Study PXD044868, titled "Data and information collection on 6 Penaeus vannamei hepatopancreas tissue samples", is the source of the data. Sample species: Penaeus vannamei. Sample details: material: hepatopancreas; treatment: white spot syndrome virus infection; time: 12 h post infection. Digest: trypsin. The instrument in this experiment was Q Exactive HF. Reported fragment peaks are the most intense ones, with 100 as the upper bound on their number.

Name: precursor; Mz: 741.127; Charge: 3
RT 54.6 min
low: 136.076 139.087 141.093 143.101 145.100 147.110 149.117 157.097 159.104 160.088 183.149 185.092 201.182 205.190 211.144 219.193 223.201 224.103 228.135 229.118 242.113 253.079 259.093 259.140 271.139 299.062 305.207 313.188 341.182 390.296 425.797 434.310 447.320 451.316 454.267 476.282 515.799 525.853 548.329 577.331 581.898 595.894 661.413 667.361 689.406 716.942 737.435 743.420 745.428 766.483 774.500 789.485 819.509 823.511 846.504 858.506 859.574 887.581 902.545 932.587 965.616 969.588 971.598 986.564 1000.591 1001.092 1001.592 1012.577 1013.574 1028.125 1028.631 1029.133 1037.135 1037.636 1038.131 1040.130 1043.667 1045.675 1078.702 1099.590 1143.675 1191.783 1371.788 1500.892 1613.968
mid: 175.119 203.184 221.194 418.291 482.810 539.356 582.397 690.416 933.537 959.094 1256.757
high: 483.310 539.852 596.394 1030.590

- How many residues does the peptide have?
  15 amino acid residues.

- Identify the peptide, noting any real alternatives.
  (itraq8)-IK(itraq8)DLIPSGVLTSLTR
How sure: very high
Other candidates: none

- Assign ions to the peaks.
  483.310 [b3²⁺], 1030.590 [y10], 539.852 [b4²⁺], 596.394 [b5²⁺], 418.291 [b1], 933.537 [y9], 1256.757 [y12], 690.416 [y6], 175.119 [y1], 846.504 [y8], 1143.675 [y11], 515.799 [y10²⁺], 425.797 [b2²⁺], 577.331 [y5], 1078.702 [b4], 1191.783 [b5], 774.500 [internal-K(itraq8)DLI], 157.097 [internal-GV], 902.545 [y14²⁺], 661.413 [internal-K(itraq8)DL], 1013.574 [y10-NH3], 341.182 [internal-PSGV], 965.616 [b3], 1012.577 [y10-H2O], 242.113 [internal-PSG], 1371.788 [y13], 766.483 [b9²⁺], 390.296 [a1], 476.282 [y4], 185.092 [internal-PS], 716.942 [b8²⁺], 789.485 [y7], 229.118 [internal-DL], 183.149 [internal-IP-CO], 259.140 [y2-NH3], 224.103 [internal-PSG-H2O], 454.267 [internal-PSGVL], 211.144 [internal-IP]

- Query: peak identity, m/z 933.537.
  The ion at m/z 933.537 is y9, corresponding to the last 9 residues (SGVLTSLTR), charge 1+.

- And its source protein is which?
  Serpin 3 (A0A0A0U6U7), residues 180 to 194.

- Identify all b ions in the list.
  b1, b2, b3, b4, b5, b8 and b9.

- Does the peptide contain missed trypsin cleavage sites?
  Total missed: 1 (after K2).